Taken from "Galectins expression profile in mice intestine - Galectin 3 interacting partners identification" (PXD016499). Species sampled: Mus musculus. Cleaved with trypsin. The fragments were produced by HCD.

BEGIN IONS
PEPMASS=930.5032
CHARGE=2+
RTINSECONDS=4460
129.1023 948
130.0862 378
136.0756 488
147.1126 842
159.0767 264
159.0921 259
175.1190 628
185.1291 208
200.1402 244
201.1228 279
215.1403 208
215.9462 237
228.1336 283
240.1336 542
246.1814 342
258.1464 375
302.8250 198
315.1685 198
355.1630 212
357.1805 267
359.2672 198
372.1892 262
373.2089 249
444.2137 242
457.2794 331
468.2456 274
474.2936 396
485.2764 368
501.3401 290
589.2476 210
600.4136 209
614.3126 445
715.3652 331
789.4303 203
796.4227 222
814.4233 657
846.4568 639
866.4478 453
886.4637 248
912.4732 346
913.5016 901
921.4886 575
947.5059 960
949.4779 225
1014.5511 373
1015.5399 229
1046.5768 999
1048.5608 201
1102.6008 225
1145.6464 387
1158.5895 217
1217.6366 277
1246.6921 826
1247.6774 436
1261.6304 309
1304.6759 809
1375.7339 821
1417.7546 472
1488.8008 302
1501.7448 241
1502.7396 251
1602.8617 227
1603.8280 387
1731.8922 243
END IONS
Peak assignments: 147.1126 y1; 246.1814 y2; 359.2672 y3; 474.2936 y4; 789.4303 y7; 846.4568 y8; 947.5059 y9; 1046.5768 y10; 1145.6464 y11; 1246.6921 y12; 1375.7339 y13; 1488.8008 y14; 1602.8617 y15; 1731.8922 y16; 866.4478 y16^2; 258.1464 b2; 372.1892 b3; 485.2764 b4; 614.3126 b5; 715.3652 b6; 814.4233 b7; 913.5016 b8; 1014.5511 b9; 1158.5895 b11; 1501.7448 b14; 129.1023 y1-18; 130.0862 y1-17; 240.1336 b2-18; 355.1630 b3-17; 468.2456 b4-17; 796.4227 b7-18; 457.2794 a4; 921.4886 precursor-18^2; 159.0767 int(TG); 200.1402 int(NI-28); 201.1228 int(TV); 228.1336 int(NI); 357.1805 int(ENI); 1502.7396 b14 iso1
Top hit: KENIETVVTGSLDDLVK
How sure: 99%
Calculated mass: 1858.9888 Da; Explained intensity: 69%; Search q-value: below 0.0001; Protein match: Superkiller complex protein 8 (Skic8, Q9ERF3); Precursor neutral mass: 1858.992 Da; Residues the ladder does not order: L12-D13